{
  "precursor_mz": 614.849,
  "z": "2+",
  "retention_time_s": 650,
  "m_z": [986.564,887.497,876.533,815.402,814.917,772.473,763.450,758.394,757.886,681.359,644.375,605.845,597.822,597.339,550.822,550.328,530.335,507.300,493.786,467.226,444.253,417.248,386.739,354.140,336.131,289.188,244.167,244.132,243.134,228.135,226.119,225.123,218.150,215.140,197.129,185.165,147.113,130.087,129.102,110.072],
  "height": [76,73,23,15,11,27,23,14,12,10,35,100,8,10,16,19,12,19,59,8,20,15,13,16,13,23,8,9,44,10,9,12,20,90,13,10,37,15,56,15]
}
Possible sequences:
#1 EIVDKNIQAAK (almost certain)
Modifications: none
Theoretical neutral mass: 1227.6823 Da
Matched intensity: 76%
Backbone bonds with an ion: 10 of 10
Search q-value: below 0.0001
Taxon: Methanococcus maripaludis
Measured neutral mass: 1227.683 Da
Order taken from the database: none
Assigned peaks: 147.11 is y1 | 218.15 is y2 | 289.19 is y3 | 417.25 is y4 | 530.34 is y5 | 644.38 is y6 | 772.47 is y7 | 386.74 is y7(2+) | 887.50 is y8 | 444.25 is y8(2+) | 986.56 is y9 | 493.79 is y9(2+) | 550.33 is y10(2+) | 243.13 is b2 | 129.10 is y1-H2O | 130.09 is y1-NH3 | 225.12 is b2-H2O | 681.36 is b6-H2O | 215.14 is a2 | 605.85 is prec-H2O(2+) | 228.14 is internal-NI | 244.13 is internal-DK
Likely co-fragmented peptide: ESHLFLNNKK [z=2] - 354.14 is b3 | 467.23 is b4 | 763.45 is y6 | 876.53 is y7

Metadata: Species listed for the study: Nitratidesulfovibrio vulgaris str. Hildenborough and Methanococcus maripaludis S2. Experimental condition: treatment: monoculture; material: whole cells; medium: CCMA medium, anaerobic, 37 °C; time: stationary phase. The peptides come from proteins digested with trypsin. The fragmentation method was HCD, and the measurements were made on Orbitrap Exploris 480.